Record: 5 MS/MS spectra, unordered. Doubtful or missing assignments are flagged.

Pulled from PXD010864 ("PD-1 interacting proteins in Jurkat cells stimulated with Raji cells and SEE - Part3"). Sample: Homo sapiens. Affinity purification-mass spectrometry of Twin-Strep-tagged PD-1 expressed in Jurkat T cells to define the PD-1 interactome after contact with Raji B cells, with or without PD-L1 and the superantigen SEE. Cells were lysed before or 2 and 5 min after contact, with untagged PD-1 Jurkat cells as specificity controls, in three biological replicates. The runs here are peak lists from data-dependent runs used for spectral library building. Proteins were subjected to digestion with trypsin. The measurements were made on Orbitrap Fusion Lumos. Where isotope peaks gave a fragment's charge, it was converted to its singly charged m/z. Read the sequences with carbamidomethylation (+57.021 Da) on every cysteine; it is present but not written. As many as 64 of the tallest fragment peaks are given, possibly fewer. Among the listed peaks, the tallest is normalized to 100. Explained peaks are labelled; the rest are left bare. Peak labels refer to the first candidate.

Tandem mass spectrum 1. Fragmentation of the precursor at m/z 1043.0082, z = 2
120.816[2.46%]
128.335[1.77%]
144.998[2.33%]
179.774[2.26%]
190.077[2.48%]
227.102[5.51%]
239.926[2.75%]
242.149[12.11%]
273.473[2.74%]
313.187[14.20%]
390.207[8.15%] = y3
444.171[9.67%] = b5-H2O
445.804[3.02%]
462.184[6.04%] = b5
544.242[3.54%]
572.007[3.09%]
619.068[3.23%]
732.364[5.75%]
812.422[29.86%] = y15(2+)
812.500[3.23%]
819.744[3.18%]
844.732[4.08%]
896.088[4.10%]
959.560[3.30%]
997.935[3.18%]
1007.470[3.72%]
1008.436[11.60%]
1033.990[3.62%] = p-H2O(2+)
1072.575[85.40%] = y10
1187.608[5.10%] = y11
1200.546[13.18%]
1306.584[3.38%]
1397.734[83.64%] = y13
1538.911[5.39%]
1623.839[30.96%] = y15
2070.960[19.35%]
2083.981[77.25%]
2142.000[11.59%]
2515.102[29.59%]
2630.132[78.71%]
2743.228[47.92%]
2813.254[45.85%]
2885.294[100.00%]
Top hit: SDTGTPEPLDPQGSLSLSQR (90%)
Formula: C86H141N25O35
Share of listed intensity explained: 33%
Residues the ladder does not order: S1-T5, P6-E7, P8-L9, P11-L17, S18-R20

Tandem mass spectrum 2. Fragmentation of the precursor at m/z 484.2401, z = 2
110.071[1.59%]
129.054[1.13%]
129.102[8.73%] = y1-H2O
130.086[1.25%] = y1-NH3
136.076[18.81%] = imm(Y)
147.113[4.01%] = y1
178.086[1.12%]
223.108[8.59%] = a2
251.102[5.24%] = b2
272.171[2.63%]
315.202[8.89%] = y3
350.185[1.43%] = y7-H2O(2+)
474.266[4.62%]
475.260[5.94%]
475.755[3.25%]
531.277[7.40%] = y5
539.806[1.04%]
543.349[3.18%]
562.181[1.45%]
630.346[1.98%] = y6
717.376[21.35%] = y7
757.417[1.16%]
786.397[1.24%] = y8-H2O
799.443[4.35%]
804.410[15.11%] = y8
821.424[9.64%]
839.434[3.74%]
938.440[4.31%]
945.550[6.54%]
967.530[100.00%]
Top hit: YSSVSEPAK (99%)
Formula: C42H66N10O16
Share of listed intensity explained: 40%
Residues the ladder does not order: S5-E6, P7-A8

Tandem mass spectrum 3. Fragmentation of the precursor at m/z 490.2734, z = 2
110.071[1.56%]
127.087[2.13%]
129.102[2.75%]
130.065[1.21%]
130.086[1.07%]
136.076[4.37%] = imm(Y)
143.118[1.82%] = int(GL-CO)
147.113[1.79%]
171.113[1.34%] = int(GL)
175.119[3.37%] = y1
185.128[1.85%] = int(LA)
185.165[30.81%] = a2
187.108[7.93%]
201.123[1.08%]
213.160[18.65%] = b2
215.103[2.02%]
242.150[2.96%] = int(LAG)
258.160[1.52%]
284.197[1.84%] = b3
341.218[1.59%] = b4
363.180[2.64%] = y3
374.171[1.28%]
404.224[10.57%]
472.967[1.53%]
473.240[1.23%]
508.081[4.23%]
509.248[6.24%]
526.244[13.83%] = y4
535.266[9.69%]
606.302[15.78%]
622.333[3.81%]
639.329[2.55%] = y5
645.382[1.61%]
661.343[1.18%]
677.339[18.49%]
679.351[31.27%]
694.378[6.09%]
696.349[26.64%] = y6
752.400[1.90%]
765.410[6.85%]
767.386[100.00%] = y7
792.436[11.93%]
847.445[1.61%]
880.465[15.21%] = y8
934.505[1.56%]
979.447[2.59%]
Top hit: VLAGLYMGR (99%)
Formula: C44H74N12O11S
Share of listed intensity explained: 59%
Residues the ladder does not order: M7-G8

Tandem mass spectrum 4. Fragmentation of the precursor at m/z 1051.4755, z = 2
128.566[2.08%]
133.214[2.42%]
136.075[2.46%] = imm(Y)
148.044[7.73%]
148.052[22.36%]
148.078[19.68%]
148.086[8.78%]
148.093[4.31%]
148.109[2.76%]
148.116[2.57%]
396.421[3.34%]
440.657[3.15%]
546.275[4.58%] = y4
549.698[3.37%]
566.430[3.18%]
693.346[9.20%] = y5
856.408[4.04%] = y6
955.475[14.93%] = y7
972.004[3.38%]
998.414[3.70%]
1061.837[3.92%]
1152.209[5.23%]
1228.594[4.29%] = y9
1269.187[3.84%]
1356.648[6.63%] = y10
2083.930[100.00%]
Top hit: QPEEDFQCIVYFWQGR (90%)
Formula: C96H132N24O28S
Share of listed intensity explained: 18%
Residues the ladder does not order: Q1-F6, C8-I9, W13-R16

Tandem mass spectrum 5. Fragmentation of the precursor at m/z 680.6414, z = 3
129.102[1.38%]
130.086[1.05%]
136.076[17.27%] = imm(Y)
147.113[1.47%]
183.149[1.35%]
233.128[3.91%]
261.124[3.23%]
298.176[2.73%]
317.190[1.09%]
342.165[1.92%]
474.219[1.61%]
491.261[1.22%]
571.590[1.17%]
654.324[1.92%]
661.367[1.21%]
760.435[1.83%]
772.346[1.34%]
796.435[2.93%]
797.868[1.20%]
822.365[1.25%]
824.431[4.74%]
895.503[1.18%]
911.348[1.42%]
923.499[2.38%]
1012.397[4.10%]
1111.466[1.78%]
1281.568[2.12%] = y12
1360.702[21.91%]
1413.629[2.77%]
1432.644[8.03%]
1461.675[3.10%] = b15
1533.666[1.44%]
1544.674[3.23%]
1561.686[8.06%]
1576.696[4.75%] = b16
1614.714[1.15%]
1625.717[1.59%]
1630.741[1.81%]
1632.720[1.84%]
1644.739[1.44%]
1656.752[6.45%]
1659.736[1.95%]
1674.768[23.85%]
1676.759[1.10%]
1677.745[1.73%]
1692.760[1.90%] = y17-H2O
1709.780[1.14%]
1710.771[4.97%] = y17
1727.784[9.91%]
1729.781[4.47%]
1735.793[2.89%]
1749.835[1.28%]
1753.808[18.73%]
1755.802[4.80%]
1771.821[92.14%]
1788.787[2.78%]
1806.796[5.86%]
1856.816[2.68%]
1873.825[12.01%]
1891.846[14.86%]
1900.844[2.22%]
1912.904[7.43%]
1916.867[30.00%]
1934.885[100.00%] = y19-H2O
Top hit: SNKGEEGGAGEPGKYDSMAR (50%); or YSHDRYNWQRQENDK as its M+1 isotope (5%); or none of these (45%)